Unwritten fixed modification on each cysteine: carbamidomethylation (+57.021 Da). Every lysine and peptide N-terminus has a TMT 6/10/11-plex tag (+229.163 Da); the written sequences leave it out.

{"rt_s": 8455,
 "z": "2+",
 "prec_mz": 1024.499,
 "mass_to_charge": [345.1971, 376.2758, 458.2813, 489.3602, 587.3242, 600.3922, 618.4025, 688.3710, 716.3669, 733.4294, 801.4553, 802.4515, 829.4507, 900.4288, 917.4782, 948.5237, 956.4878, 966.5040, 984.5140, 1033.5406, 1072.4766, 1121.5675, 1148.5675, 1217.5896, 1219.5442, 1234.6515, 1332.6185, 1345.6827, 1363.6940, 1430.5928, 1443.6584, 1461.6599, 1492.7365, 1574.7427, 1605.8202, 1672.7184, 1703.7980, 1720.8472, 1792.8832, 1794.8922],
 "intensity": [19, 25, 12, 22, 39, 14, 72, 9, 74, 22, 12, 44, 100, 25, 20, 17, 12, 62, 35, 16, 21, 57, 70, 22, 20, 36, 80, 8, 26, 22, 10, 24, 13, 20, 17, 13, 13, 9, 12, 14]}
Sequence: DLEELFGDS[+79.9663]DELK (confident)
Mods: phosphorylation on S9
Formula: C81[13C]8H141N16[15N]2O34P
Calculated monoisotopic mass: 2046.9804 Da
Matched intensity: 85%
Order not shown by the fragments: none
Fragment ions:
m/z 345.1971: b1
m/z 376.2758: y1
m/z 458.2813: b2
m/z 489.3602: y2
m/z 587.3242: b3
m/z 600.3922: y3-H2O
m/z 618.4025: y3
m/z 688.3710: a4
m/z 716.3669: b4
m/z 733.4294: y4
m/z 801.4553: a5
m/z 802.4515: y5-H3PO4
m/z 829.4507: b5
m/z 900.4288: y5
m/z 917.4782: y6-H3PO4
m/z 1033.5406: b7
m/z 1072.4766: y7
m/z 1121.5675: y8-H3PO4
m/z 1148.5675: b8
m/z 1217.5896: b9-H3PO4
m/z 1219.5442: y8
m/z 1234.6515: y9-H3PO4
m/z 1332.6185: y9
m/z 1363.6940: y10-H3PO4
m/z 1430.5928: b10
m/z 1443.6584: y10-H2O
m/z 1461.6599: y10
m/z 1492.7365: y11-H3PO4
m/z 1574.7427: b12-H3PO4
m/z 1605.8202: y12-H3PO4
m/z 1672.7184: b12
m/z 1703.7980: y12

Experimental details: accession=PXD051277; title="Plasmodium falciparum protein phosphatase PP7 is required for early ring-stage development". The origin of the sample is Plasmodium falciparum 3D7. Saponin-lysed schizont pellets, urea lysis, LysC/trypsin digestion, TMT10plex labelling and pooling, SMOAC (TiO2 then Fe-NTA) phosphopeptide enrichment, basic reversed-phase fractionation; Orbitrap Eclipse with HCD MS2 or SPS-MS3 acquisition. Sample conditions: strain: 3D7 DiCre PP7-HA:loxP; material: schizonts (saponin-lysed parasite pellet); medium: RPMI 1640 with Albumax II in human erythrocytes; extract: SMOAC phosphopeptide enrichment, basic reversed-phase fractionation; tmt channels: vehicle (DMSO) vs rapamycin-induced PP7 disruption, 5 each; fraction: fraction 4. The digestion used trypsin. Fragment spectra were generated by CID and measured on Orbitrap Eclipse.